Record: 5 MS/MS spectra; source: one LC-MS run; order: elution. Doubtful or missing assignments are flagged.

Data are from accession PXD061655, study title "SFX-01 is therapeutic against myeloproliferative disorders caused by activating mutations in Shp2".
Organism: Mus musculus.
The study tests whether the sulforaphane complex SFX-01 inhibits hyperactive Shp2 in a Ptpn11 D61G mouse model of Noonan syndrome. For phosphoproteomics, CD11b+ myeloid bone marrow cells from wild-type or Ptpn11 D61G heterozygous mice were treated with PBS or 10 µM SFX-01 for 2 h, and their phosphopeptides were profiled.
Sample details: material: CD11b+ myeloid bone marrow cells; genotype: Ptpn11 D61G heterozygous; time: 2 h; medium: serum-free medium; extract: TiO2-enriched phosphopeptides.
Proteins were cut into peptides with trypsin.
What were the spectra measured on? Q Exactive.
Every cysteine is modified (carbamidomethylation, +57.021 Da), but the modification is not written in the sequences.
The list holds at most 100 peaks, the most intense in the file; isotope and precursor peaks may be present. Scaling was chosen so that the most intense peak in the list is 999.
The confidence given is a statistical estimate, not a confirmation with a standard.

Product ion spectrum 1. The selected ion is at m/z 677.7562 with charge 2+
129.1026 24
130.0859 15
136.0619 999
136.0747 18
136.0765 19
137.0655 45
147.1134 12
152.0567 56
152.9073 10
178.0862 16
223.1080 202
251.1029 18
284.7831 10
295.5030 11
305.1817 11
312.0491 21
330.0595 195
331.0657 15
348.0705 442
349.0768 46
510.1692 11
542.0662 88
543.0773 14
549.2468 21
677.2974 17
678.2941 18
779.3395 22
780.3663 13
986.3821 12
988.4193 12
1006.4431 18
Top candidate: SYS(+79.97)SATEEDSAK - weak; or SYSS(+79.97)ATEEDSAK - very weak
Taxon: Mus musculus
Fragment annotation for the leading candidate: 129.1026 = y1-H2O, 130.0859 = y1-NH3, 136.0765 = immonium Y, 147.1134 = y1, 223.1080 = a2, 251.1029 = b2, 305.1817 = y3, 549.2468 = y5, 779.3395 = y7, 1006.4431 = y10-H3PO4

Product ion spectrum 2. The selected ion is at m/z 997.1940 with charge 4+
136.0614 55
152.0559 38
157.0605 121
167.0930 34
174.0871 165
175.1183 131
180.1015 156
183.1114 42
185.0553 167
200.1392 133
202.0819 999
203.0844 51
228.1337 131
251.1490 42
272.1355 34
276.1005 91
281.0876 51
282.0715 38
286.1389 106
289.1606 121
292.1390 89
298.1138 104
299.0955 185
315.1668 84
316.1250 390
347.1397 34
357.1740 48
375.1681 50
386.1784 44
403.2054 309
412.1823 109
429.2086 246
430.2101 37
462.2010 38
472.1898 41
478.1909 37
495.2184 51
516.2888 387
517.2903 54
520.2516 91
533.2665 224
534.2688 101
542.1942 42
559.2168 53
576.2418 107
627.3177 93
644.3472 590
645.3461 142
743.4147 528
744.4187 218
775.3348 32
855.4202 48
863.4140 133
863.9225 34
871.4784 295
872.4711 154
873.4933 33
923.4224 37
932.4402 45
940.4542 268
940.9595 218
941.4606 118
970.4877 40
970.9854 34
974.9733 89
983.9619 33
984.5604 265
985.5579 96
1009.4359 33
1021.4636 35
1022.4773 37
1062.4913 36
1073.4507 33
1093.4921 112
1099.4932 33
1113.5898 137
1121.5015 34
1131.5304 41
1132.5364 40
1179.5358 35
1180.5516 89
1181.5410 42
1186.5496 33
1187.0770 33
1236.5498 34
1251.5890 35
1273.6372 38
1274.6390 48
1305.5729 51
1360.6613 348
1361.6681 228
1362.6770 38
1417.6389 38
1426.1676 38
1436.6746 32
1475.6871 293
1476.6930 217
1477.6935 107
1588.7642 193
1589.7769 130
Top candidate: NSNLM(+15.99)QANQTENHQLAES(+79.97)PGHLDSCELQVQLNNR - very strong
Error: -0.3 ppm
Intensity explained: 80%
Bond coverage: 21 of 33
Taxon: Mus musculus
Fragment annotation: 174.0871 = a2, 175.1183 = y1, 185.0553 = b2-NH3, 200.1392 = int(NL-CO), 202.0819 = b2, 203.0844 = b2 iso1, 228.1337 = int(NL), 251.1490 = int(HL), 272.1355 = y2-NH3, 276.1005 = int(M(+15.99)Q), 289.1606 = y2, 292.1390 = int(PGH), 298.1138 = b3-H2O, 299.0955 = b3-NH3, 315.1668 = int(SNL), 316.1250 = b3, 347.1397 = int(M(+15.99)QA), 375.1681 = int(NLM(+15.99)), 386.1784 = y3-NH3, 403.2054 = y3, 412.1823 = b4-NH3, 429.2086 = b4, 430.2101 = b4 iso1, 462.2010 = int(SNLM(+15.99)), 516.2888 = y4, 517.2903 = y4 iso1, 520.2516 = int(PGHLD), 559.2168 = b5-NH3, 576.2418 = b5, 627.3177 = y16^3, 644.3472 = y5, 645.3461 = y5 iso1, 743.4147 = y6, 744.4187 = y6 iso1, 775.3348 = b7, 863.4140 = y14^2, 863.9225 = y14^2 iso1, 871.4784 = y7, 940.4542 = y16^2, 940.9595 = y16^2 iso1, 941.4606 = y16^2 iso2, 974.9733 = y17-H3PO4^2, 984.5604 = y8, 985.5579 = y8 iso1, 1113.5898 = y9, 1131.5304 = y20-H3PO4^2, 1180.5516 = y20^2, 1273.6372 = y10, 1274.6390 = y10 iso1, 1360.6613 = y11, 1361.6681 = y11 iso1, 1362.6770 = y11 iso2, 1475.6871 = y12, 1476.6930 = y12 iso1, 1477.6935 = y12 iso2, 1588.7642 = y13, 1589.7769 = y13 iso1

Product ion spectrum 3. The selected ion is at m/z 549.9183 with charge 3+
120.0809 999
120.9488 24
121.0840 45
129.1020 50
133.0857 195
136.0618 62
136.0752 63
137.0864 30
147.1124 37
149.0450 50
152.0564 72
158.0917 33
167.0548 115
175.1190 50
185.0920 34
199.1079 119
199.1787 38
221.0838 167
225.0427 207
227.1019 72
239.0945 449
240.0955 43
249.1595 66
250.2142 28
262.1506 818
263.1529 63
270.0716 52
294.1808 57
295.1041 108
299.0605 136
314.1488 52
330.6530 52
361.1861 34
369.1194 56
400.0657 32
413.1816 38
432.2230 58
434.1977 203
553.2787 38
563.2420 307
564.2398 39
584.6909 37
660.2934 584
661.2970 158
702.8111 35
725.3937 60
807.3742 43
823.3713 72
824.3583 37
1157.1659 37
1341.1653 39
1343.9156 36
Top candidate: KSS(+79.97)FPLTFPEGDSR - weak; or KS(+79.97)SFPLTFPEGDSR - very weak; or KSSFPLT(+79.97)FPEGDSR - very weak
Taxon: Mus musculus
Fragment annotation for the leading candidate: 120.0809 = immonium F, 121.0840 = immonium F iso1, 158.0917 = y1-NH3, 175.1190 = y1, 199.1079 = b2-NH3, 227.1019 = int(PE), 262.1506 = y2, 263.1529 = y2 iso1, 330.6530 = y6^2, 432.2230 = b4-H3PO4, 434.1977 = y4, 563.2420 = y5, 660.2934 = y6, 661.2970 = y6 iso1, 807.3742 = y7, 823.3713 = b7-H2O, 824.3583 = b7-NH3

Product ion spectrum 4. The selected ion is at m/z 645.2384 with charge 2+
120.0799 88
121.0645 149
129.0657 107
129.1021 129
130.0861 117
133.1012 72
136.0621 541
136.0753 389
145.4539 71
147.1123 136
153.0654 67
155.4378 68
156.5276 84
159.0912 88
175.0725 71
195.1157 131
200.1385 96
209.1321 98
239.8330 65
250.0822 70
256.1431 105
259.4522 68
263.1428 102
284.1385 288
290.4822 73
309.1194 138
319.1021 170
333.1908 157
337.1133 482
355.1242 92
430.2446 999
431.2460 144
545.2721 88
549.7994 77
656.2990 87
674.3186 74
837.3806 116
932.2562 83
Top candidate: (-17.03)-QSSS(+79.97)YEDPWK - weak; or (-17.03)-QSS(+79.97)SYEDPWK - very weak; or (-17.03)-QS(+79.97)SSYEDPWK - very weak
Taxon: Mus musculus
Fragment annotation for the leading candidate: 129.1021 = y1-H2O, 130.0861 = y1-NH3, 136.0753 = immonium Y, 147.1123 = y1, 159.0912 = immonium W, 175.0725 = int(SS), 256.1431 = int(PW-CO), 284.1385 = int(PW), 333.1908 = y2, 355.1242 = b4-H3PO4, 430.2446 = y3, 431.2460 = y3 iso1, 545.2721 = y4, 656.2990 = y5-H2O, 674.3186 = y5, 837.3806 = y6

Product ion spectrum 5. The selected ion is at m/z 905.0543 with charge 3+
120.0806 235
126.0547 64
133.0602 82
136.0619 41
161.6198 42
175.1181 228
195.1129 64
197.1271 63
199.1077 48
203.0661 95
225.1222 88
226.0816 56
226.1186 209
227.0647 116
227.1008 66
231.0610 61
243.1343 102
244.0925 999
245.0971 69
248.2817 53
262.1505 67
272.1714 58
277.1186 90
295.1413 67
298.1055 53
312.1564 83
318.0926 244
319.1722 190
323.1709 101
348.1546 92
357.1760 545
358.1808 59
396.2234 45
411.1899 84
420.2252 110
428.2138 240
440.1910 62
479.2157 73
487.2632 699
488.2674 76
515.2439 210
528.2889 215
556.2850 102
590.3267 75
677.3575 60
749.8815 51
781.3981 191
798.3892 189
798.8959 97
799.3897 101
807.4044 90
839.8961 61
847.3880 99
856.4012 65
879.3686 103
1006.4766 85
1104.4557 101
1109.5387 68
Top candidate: DQLAFEAEPPPQGLSSS(+79.97)PQS(+79.97)PAGSR - weak; or DQLAFEAEPPPQGLS(+79.97)SSPQS(+79.97)PAGSR - very weak; or DQLAFEAEPPPQGLSS(+79.97)SPQS(+79.97)PAGSR - very weak
Taxon: Mus musculus
Fragment annotation for the leading candidate: 120.0806 = immonium F, 175.1181 = y1, 195.1129 = int(PP), 199.1077 = int(EP-CO), 226.0816 = b2-H2O, 226.1186 = int(PQ), 227.0647 = b2-NH3, 227.1008 = int(EP), 244.0925 = b2, 245.0971 = b2 iso1, 262.1505 = y2, 277.1186 = int(FE), 319.1722 = y3, 323.1709 = int(PPQ), 348.1546 = int(AFE), 357.1760 = b3, 358.1808 = b3 iso1, 396.2234 = int(PQGL), 411.1899 = b4-NH3, 420.2252 = int(PPPQ), 428.2138 = b4, 440.1910 = y8^2, 487.2632 = y5, 488.2674 = y5 iso1, 556.2850 = y6-H3PO4, 590.3267 = int(PPPQGL), 781.3981 = y8-H3PO4, 856.4012 = y17-H3PO4^2, 879.3686 = y8